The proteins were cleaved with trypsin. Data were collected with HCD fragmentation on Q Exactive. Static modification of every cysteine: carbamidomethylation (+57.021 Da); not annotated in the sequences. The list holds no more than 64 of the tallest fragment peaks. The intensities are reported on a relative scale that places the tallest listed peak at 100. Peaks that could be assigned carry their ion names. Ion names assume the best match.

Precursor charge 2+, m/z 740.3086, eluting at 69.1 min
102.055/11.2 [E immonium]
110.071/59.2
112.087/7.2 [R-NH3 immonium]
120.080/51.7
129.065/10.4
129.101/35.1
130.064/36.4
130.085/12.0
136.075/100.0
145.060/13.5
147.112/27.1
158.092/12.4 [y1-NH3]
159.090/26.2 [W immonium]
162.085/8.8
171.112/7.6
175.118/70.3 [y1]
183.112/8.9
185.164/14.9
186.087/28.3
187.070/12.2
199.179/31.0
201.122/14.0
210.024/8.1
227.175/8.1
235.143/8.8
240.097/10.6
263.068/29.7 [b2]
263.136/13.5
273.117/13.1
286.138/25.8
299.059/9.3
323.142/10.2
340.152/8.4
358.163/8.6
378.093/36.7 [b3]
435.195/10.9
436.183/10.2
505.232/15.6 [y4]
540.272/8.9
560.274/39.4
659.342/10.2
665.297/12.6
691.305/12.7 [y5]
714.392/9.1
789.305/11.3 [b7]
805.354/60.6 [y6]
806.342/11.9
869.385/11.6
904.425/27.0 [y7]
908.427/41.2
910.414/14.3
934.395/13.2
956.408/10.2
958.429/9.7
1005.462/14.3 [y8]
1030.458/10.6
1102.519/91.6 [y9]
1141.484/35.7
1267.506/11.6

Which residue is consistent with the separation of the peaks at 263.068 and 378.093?
Spacing 115.025 -> aspartate (D), residue mass 115.027.

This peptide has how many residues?
Peptide length = 12 residues.

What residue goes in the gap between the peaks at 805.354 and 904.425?
The spacing of 99.071 matches valine (V), whose residue mass is 99.068.

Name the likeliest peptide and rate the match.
{"M[+15.9949]DDPTVNWSNER": "near certain, 99%"}

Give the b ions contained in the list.
b2, b3 and b7.

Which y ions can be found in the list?
y1, y4, y5, y6, y7, y8 and y9.

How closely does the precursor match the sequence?
Computed m/z 740.3121, giving -4.7 ppm error.

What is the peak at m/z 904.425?
The annotation at m/z 904.425 is y7, which stands for the last 7 residues (VNWSNER), charge 1+.